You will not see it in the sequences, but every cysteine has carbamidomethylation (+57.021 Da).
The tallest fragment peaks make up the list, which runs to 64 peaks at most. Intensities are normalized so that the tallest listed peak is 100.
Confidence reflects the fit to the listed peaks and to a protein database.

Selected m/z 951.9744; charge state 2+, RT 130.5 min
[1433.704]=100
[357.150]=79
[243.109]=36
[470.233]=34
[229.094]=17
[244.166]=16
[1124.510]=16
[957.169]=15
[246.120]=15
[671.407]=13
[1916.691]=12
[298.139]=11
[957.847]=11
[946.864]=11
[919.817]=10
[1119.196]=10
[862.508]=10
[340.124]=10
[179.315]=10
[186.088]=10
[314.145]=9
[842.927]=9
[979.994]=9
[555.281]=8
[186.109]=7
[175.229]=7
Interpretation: (+43.01)-ANQLPLVTEFSDETAPK, 35%
Peak annotations:
b2 229.09
int. NQ 243.11
y2 244.17
b3-NH3 340.12
b3 357.15
b4 470.23
y10 1124.51
y13 1433.70

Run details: The origin of the sample is Nematostella vectensis. The study compares proteomes, especially toxin abundances, across life stages of the sea anemone Nematostella vectensis. Unfertilized eggs (4 replicates) were re-run separately from other stages to avoid carry-over of abundant adult toxins, and one adult female sample was re-run for comparability with the earlier dataset. Proteolytic enzyme: trypsin. Which instrument and fragmentation? Q Exactive and HCD.